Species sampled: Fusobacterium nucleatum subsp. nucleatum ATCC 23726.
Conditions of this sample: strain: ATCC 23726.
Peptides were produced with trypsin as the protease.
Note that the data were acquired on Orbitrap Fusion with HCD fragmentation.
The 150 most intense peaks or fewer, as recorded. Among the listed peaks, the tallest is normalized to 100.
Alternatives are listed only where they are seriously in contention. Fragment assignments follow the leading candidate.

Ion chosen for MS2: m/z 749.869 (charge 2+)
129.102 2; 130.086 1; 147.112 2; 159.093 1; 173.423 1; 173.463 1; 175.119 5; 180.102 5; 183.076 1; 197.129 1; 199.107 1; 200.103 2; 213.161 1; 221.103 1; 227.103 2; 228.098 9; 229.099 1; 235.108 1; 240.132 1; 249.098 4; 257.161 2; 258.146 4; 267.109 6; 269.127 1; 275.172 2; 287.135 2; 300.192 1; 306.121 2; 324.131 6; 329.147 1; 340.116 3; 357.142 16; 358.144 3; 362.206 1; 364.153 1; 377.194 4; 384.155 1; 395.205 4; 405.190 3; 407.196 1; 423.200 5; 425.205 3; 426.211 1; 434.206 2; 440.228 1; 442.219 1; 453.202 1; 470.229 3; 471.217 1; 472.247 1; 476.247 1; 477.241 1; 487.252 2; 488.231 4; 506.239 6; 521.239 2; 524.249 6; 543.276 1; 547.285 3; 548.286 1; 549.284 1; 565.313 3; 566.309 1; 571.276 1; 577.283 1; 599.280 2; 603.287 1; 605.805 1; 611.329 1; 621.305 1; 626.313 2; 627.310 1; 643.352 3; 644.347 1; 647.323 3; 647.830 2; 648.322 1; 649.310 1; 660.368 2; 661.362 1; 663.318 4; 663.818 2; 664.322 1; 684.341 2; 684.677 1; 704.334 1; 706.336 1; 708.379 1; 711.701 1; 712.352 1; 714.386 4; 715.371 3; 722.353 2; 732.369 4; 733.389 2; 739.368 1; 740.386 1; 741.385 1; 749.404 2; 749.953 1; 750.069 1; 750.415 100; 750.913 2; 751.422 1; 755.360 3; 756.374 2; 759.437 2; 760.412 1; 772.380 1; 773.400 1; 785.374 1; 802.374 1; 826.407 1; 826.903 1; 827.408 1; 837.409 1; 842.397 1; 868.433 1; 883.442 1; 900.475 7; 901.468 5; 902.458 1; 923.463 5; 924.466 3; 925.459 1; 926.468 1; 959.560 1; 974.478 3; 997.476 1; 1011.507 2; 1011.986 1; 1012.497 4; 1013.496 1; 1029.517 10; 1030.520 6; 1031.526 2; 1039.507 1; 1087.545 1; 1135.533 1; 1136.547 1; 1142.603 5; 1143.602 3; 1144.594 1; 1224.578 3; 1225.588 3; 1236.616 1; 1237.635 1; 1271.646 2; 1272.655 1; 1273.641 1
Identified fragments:
- y(1), 147.11
- y(2), 275.17
- y(4), 487.25
- y(5), 643.35
- y(6), 714.39
- y(7), 900.48
- y(8), 1029.52
- y(9), 1142.60
- y(10), 1271.65
- b(2), 228.10
- b(3), 357.14
- b(4), 470.23
- b(5), 599.28
- b(8), 1012.50
- b(10), 1224.58
- y(1)-H2O, 129.10
- y(1)-NH3, 130.09
- y(2)-H2O, 257.16
- y(2)-NH3, 258.15
- y(7)-NH3, 883.44
- y(7)-NH3^2, 442.22
- y(8)-H2O, 1011.51
- y(11)-H2O^2, 684.34
- b(3)-NH3, 340.12
- b(4)-NH3, 453.20
- a(2), 200.10
- a(3), 329.15
- a(5), 571.28
- internal-ARPD, 440.23
- imm. W, 159.09
- b(2) iso1, 229.10
- b(3) iso1, 358.14
- b(8) iso1, 1013.50
- y(8) iso1, 1030.52
- y(8) iso2, 1031.53
- y(9) iso1, 1143.60
- b(10) iso1, 1225.59
- y(10) iso1, 1272.66
Candidate sequences:
1) (+26)-SNEIEWARPDQK - 80%